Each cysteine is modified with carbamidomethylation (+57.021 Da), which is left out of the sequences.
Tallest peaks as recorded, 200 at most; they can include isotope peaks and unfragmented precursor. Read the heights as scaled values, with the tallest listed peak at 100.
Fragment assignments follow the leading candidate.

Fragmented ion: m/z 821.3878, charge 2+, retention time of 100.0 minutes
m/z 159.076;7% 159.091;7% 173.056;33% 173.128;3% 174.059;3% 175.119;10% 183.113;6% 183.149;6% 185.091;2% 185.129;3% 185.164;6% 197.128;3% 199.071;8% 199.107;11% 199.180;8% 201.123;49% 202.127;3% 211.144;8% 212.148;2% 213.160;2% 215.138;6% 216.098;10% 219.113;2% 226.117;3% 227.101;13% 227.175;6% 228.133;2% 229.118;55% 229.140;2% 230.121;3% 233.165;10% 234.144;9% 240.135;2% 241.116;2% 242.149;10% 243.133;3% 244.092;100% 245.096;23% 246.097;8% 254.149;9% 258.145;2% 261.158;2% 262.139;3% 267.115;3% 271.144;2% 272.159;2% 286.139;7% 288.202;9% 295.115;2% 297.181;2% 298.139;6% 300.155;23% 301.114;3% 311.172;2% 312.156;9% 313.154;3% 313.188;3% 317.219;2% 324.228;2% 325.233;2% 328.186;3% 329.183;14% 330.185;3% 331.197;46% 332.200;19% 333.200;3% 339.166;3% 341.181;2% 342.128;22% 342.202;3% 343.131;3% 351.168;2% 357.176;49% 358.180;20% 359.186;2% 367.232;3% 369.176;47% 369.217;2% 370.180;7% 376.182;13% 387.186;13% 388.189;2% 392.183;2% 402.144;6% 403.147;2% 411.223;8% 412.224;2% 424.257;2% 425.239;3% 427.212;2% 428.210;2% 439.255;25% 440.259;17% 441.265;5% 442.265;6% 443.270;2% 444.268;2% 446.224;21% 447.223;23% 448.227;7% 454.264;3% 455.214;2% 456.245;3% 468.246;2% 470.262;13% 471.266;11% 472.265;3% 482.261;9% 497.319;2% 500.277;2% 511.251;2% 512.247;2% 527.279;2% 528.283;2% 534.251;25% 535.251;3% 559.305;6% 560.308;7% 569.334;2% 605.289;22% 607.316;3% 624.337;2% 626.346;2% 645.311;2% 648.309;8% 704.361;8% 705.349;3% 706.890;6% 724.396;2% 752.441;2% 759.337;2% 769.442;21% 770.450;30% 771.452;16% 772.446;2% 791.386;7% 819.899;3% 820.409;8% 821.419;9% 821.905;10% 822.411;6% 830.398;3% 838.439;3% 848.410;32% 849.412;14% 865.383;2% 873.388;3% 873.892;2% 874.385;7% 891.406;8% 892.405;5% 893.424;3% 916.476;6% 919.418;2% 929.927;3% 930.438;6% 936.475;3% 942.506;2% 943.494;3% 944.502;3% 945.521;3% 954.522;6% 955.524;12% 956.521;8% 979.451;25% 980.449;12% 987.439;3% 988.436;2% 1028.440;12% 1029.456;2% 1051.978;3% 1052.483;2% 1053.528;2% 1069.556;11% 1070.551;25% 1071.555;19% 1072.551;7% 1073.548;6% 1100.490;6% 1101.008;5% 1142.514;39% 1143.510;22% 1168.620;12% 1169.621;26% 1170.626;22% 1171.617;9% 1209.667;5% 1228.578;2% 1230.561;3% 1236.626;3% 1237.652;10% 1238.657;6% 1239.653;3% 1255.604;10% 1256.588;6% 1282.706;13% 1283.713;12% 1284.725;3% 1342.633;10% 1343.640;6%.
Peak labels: 201.12 -> a2, 202.13 -> a2 iso1, 229.12 -> b2, 230.12 -> b2 iso1, 240.14 -> int. SVA-H2O, 258.15 -> int. SVA, 262.14 -> y2, 272.16 -> a3, 300.16 -> b3, 301.11 -> int. AND, 329.18 -> int. VASA, 330.19 -> int. VASA iso1, 369.18 -> b4-H2O, 370.18 -> b4-H2O iso1, 376.18 -> y3, 387.19 -> b4, 388.19 -> b4 iso1, 447.22 -> y4, 448.23 -> y4 iso1, 482.26 -> b5-H2O, 534.25 -> y5, 535.25 -> y5 iso1, 605.29 -> y6, 704.36 -> y7, 791.39 -> y8, 830.40 -> y9-H2O, 848.41 -> y9, 849.41 -> y9 iso1, 979.45 -> y10, 980.45 -> y10 iso1, 1142.51 -> y11, 1143.51 -> y11 iso1, 1255.60 -> y12, 1342.63 -> y13, 1343.64 -> y13 iso1
Possible sequences: {"DLASIYMGSVASANDK": "90%"}
Modifications: none
Formula: C69H112N18O26S
Mass error: -6.4 ppm
Share of listed intensity explained: 30%
Bond coverage: 13 of 15
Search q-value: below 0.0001
Protein: Peptidase, M16 family (SPO3370, Q5LN42)

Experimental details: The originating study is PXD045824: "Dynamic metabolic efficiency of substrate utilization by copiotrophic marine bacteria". The study covers Alteromonas macleodii and Ruegeria pomeroyi DSS-3. Conditions of this sample: strain: DSS-3; material: cells; medium: acetate. Protein cleavage by trypsin. Instrument: Orbitrap Fusion.